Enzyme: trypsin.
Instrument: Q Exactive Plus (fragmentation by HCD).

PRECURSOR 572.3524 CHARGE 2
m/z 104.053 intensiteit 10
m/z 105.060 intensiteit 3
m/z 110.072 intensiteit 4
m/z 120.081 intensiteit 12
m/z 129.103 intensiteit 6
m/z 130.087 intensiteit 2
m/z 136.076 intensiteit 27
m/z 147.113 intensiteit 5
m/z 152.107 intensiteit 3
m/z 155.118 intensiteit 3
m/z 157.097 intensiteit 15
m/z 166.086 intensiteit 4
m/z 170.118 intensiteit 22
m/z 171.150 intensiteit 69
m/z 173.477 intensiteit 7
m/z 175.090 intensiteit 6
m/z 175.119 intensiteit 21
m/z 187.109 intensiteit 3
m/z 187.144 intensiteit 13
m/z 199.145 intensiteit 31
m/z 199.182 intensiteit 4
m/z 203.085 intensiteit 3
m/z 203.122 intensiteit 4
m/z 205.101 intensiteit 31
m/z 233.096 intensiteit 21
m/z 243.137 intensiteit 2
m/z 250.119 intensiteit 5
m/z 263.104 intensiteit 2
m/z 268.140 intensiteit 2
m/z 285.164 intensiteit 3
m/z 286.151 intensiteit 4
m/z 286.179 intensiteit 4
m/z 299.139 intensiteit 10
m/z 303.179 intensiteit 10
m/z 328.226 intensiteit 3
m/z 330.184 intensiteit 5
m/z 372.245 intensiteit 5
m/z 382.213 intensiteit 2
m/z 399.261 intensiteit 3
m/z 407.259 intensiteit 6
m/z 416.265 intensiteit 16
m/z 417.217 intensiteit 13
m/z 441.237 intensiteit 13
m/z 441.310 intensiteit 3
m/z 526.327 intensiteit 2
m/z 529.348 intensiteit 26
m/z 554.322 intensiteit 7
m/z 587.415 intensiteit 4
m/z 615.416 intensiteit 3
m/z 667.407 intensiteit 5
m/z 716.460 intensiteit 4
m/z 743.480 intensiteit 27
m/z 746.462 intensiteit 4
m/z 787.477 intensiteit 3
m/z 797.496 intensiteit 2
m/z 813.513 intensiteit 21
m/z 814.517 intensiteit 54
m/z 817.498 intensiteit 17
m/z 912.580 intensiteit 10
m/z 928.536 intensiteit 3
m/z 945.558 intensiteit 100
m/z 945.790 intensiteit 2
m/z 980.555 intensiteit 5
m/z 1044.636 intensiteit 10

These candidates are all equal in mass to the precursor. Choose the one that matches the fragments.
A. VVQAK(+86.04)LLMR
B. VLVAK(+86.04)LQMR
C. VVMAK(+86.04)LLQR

Option C: VVMAK(+86.04)LLQR. The b and y ions that match come to 6 for A, 2 for B and 11 for C.

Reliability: 90%
Peak assignments: 175.119 y1 | 303.179 y2 | 416.265 y3 | 529.348 y4 | 743.480 y5 | 372.245 y5(2+) | 814.517 y6 | 945.558 y7 | 1044.636 y8 | 199.145 b2 | 330.184 b3 | 286.151 y2-NH3 | 797.496 y6-NH3 | 928.536 y7-NH3 | 171.150 a2 | 175.090 internal MA-CO | 203.085 internal MA | 286.179 internal AK(+86.04) | 328.226 internal K(+86.04)L | 399.261 internal AK(+86.04)L | 417.217 internal MAK(+86.04) | 441.310 internal K(+86.04)LL | 104.053 Imm-M